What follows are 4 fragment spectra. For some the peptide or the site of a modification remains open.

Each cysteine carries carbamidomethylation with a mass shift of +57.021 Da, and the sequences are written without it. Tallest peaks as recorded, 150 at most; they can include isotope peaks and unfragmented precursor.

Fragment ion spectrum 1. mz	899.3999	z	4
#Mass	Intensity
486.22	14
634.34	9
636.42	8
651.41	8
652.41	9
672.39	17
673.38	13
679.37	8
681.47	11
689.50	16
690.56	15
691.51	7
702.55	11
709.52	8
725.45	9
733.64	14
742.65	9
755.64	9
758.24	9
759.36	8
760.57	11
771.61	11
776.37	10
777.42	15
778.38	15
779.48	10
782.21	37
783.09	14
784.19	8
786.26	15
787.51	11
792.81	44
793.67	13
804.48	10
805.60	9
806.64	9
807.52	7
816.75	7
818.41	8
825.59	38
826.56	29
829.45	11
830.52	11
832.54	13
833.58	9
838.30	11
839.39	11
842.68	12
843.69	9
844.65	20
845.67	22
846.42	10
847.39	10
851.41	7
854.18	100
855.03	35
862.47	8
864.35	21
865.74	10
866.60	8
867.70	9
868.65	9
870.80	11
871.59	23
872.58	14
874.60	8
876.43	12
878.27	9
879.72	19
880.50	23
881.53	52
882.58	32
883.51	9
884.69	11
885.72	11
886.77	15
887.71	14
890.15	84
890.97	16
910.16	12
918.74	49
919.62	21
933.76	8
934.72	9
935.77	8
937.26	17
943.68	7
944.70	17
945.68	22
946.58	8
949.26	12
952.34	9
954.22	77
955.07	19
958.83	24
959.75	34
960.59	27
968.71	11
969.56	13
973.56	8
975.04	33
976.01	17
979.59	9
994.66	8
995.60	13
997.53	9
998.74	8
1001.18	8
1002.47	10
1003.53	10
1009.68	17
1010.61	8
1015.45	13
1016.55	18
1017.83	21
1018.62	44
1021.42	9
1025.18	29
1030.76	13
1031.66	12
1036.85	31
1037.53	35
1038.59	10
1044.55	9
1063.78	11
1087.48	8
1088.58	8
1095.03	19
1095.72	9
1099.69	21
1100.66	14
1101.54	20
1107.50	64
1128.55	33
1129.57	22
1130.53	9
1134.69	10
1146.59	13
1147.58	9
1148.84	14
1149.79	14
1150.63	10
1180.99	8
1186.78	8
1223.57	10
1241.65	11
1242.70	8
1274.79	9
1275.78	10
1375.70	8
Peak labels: 702.55 is y6, 839.39 is y7, 782.21 is y13 2+, 854.18 is y15 2+, 918.74 is y16 2+, 954.22 is y17 2+, 1099.69 is y19 2+, 975.04 is y26 3+, 1036.85 is y27 3+, 486.22 is b4, 786.26 is b6, 949.26 is b7, 1016.55 is b18 2+
Putative IDs:
- DCPIWNYDGSSTYQAEGSNSDMYLHPVAIFR at M+1 (85%)
- DCPIWNYDGSSTYQAEGSN[Deamidated]SDMYLHPVAIFR (10%)
The 1 Da shift has two readings: isotope or deamidation.

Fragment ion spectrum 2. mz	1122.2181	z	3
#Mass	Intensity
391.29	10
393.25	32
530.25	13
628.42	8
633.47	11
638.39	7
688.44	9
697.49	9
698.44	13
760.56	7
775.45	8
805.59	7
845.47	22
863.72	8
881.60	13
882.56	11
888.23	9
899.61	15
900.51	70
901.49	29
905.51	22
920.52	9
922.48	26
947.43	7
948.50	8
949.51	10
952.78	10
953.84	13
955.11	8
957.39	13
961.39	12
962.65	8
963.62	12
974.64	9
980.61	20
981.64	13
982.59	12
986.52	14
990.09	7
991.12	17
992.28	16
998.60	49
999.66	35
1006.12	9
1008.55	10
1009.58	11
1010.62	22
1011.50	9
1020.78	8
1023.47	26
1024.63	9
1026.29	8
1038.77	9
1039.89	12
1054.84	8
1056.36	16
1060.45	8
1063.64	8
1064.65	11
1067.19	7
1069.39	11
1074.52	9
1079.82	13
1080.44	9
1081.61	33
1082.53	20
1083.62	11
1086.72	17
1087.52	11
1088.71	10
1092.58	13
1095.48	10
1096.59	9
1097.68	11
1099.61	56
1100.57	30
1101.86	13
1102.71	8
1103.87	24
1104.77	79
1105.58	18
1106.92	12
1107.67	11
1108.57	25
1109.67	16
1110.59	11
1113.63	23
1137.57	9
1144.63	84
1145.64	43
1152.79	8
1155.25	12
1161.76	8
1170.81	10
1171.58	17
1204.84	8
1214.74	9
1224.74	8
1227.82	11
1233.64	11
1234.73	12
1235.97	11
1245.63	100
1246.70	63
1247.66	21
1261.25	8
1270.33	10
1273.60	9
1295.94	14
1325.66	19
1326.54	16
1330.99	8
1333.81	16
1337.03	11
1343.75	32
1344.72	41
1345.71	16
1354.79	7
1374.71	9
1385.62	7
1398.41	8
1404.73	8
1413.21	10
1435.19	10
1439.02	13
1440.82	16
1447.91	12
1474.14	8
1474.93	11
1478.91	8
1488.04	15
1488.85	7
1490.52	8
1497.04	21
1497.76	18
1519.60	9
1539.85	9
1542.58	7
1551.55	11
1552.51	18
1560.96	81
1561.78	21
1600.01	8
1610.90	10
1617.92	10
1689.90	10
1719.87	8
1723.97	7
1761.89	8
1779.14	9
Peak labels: 698.44 is y6, 1023.47 is y9, 1137.57 is y10, 1440.82 is y13, 980.61 is y18 2+, 1074.52 is y20 2+, 1474.14 is y27 2+, 986.52 is b10, 1404.73 is b14, 1723.97 is b17, 962.65 is b19 2+, 1333.81 is b26 2+, 1497.04 is b29 2+, 1560.96 is y29 2+ or b30 2+, 1024.63 is y9 isotope
Putative IDs:
- ATASSLRDAIDDMGFTASLSTDNPEVQVVQPK at M+1 (90%)

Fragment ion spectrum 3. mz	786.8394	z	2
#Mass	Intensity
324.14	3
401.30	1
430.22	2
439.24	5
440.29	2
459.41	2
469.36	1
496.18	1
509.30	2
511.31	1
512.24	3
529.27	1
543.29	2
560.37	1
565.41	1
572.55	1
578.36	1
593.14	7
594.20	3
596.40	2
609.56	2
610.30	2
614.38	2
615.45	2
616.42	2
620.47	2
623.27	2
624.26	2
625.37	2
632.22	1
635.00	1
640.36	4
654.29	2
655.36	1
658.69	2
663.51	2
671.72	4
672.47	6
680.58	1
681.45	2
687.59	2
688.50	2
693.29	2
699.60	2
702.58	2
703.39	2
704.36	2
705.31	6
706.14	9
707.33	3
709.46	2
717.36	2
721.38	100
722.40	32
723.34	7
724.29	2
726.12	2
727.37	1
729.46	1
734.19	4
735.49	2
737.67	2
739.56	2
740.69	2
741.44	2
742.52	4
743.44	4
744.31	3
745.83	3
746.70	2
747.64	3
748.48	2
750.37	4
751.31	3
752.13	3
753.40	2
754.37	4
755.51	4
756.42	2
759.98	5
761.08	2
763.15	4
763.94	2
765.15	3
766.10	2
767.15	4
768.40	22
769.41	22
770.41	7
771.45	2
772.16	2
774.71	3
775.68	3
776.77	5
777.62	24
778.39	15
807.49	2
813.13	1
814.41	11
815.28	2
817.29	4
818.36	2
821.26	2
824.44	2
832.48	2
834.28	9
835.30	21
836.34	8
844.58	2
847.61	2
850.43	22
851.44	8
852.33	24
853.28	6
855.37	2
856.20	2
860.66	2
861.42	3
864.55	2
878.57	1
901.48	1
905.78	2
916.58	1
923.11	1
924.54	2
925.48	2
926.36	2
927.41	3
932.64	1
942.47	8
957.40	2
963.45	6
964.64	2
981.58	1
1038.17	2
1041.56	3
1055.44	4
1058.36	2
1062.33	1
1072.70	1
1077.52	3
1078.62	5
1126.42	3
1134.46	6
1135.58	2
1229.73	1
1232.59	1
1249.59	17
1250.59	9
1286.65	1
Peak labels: 721.38 is y6, 850.43 is y7, 963.45 is y8, 1077.52 is y9, 1249.59 is y11, 324.14 is b2, 610.30 is b5, 852.33 is b7, 704.36 is y6-NH3, 593.14 is b5-NH3, 706.14 is b6-NH3, 834.28 is b7-H2O, 835.30 is b7-NH3, 777.62 is parent-H2O 2+, 594.20 is b5-NH3 isotope, 707.33 is b6-NH3 isotope, 722.40 is y6 isotope, 836.34 is b7-NH3 isotope, 851.44 is y7 isotope, 853.28 is b7 isotope, 964.64 is y8 isotope, 1250.59 is y11 isotope
Putative IDs:
- YCN[Deamidated]GNLEPGQTYR (65%)
- YCNGN[Deamidated]LEPGQTYR (25%)
Same sequence; the site is what is uncertain.

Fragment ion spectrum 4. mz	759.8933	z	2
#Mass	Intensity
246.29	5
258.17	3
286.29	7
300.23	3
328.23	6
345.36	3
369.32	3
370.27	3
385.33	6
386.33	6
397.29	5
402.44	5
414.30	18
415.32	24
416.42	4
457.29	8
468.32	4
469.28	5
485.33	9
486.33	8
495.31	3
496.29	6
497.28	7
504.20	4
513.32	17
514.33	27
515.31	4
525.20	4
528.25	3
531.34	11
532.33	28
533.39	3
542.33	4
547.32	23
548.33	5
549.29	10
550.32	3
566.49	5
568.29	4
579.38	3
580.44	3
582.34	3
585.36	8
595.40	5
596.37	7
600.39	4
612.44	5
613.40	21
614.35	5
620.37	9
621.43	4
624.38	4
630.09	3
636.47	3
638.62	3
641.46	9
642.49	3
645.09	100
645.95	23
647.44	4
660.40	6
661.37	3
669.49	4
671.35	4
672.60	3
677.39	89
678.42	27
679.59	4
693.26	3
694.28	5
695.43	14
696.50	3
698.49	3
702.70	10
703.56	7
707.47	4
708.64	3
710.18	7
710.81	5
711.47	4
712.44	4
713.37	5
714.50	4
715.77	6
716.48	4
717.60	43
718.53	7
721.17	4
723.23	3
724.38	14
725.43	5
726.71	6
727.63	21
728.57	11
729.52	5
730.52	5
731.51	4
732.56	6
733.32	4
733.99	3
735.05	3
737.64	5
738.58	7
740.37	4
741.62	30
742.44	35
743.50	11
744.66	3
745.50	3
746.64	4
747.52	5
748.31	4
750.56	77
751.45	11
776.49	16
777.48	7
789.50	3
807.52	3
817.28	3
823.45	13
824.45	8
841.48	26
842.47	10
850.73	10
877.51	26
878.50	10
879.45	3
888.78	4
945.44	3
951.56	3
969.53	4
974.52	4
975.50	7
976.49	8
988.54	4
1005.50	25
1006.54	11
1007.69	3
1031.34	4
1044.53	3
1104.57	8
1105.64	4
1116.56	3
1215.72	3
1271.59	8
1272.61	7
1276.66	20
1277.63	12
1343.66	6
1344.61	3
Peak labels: 549.29 is y4, 620.37 is y5, 677.39 is y6, 776.49 is y7, 877.51 is y8, 1005.50 is y9, 1104.57 is y10, 1276.66 is y12, 414.30 is b4, 513.32 is b5, 641.46 is b6, 742.44 is b7, 841.48 is b8, 969.53 is b10, 1116.56 is b11, 1215.72 is b12, 1343.66 is b13, 531.34 is y4-H2O, 532.33 is y4-NH3, 660.40 is y6-NH3, 988.54 is y9-NH3, 397.29 is b4-NH3, 495.31 is b5-H2O, 496.29 is b5-NH3, 624.38 is b6-NH3, 724.38 is b7-H2O, 823.45 is b8-H2O, 951.56 is b10-H2O, 485.33 is a5, 613.40 is a6, 750.56 is parent-H2O 2+, 533.39 is y4-NH3 isotope, 550.32 is y4 isotope, 621.43 is y5 isotope, 642.49 is b6 isotope, 678.42 is y6 isotope, 743.50 is b7 isotope, 777.48 is y7 isotope, 842.47 is b8 isotope, 878.50 is y8 isotope, 1006.54 is y9 isotope, 1105.64 is y10 isotope, 1277.63 is y12 isotope, 1344.61 is b13 isotope
Putative IDs:
- IQGDVQTVGAM[Oxidation]VQR at M+1 (99%)

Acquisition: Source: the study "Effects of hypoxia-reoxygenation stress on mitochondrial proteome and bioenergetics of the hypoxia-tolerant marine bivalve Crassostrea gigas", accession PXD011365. The sample was prepared from Magallana gigas. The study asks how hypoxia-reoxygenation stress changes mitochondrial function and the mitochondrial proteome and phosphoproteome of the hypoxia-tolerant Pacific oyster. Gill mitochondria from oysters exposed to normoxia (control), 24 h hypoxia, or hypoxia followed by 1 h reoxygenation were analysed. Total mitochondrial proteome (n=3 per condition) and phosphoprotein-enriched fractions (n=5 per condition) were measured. Digestion was done with trypsin. Fragment m/z values are accurate only to about 0.5.